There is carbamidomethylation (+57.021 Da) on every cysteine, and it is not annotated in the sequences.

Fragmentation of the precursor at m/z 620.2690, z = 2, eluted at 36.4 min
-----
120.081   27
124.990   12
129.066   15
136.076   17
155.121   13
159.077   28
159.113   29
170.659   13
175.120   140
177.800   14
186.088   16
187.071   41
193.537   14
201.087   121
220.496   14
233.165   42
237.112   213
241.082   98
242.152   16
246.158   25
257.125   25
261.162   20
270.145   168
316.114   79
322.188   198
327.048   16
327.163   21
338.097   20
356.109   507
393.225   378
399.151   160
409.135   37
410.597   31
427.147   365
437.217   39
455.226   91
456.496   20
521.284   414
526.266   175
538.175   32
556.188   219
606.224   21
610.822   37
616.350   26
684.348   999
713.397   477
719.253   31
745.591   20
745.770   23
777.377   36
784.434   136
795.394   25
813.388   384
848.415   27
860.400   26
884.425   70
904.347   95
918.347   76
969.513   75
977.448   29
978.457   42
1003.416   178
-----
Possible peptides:
1) [Gln->pyro-Glu]-QEDAEYQAFR: 0.99
Calculated monoisotopic mass: 1238.5204 Da; Bonds covered: 8 of 9
Peaks accounted for:
-----
120.081   27 [imm(F)]
124.990   12 [?]
129.066   15 [?]
136.076   17 [imm(Y)]
155.121   13 [?]
159.077   28 [int DA-CO]
159.113   29 [?]
170.659   13 [?]
175.120   140 [y1]
177.800   14 [?]
186.088   16 [?]
187.071   41 [int DA]
193.537   14 [?]
201.087   121 [int AE]
220.496   14 [?]
233.165   42 [?]
237.112   213 [?]
241.082   98 [b2]
242.152   16 [?]
246.158   25 [?]
257.125   25 [?]
261.162   20 [?]
270.145   168 [?]
316.114   79 [int EDA]
322.188   198 [y2]
327.048   16 [?]
327.163   21 [?]
338.097   20 [b3-H2O]
356.109   507 [b3]
393.225   378 [y3]
399.151   160 [a4]
409.135   37 [b4-H2O]
410.597   31 [?]
427.147   365 [b4]
437.217   39 [?]
455.226   91 [?]
456.496   20 [?]
521.284   414 [y4]
526.266   175 [?]
538.175   32 [b5-H2O]
556.188   219 [b5]
606.224   21 [?]
610.822   37 [?]
616.350   26 [?]
684.348   999 [y5]
713.397   477 [?]
719.253   31 [b6]
745.591   20 [?]
745.770   23 [?]
777.377   36 [?]
784.434   136 [?]
795.394   25 [?]
813.388   384 [y6]
848.415   27 [?]
860.400   26 [?]
884.425   70 [y7]
904.347   95 [?]
918.347   76 [b8]
969.513   75 [?]
977.448   29 [?]
978.457   42 [?]
1003.416   178 [?]
-----

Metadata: The sample analysed here came from Homo sapiens. Proteins were subjected to digestion with trypsin. Precursor fragmentation: HCD.